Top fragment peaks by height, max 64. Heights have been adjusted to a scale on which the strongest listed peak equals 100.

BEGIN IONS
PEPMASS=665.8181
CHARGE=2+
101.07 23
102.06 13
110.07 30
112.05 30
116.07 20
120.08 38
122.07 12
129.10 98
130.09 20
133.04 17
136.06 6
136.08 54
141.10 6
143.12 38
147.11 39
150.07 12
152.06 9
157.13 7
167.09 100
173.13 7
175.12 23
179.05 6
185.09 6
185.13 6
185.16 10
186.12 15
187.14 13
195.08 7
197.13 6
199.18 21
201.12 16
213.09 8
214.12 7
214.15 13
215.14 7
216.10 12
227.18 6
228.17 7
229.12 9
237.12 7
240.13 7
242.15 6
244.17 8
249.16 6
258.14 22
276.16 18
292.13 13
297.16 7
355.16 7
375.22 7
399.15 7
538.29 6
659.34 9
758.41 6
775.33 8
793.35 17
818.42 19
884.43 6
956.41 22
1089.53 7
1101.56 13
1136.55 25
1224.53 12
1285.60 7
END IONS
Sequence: [Carbamidomethyl]-HPDADSLYVEK [0.75]; H[Carbamidomethyl]PDADSLYVEK [0.10]
Protein's organism: Mus musculus; Observed mass: 1329.622 Da
Ions assigned, assuming the first:
102.06  immonium E
110.07  immonium H
129.10  y1-H2O
130.09  y1-NH3
136.08  immonium Y
147.11  y1
167.09  a1
258.14  y2-H2O
276.16  y2
375.22  y3
399.15  int. PDAD
538.29  y4
775.33  b7-H2O
793.35  b7
956.41  b8
1136.55  y10

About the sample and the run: Organism(s): Mus musculus. Proteins were cut into peptides with trypsin. Spectra from timsTOF. Fragment m/z values are singly charged equivalents where a charge could be assigned, and as recorded otherwise.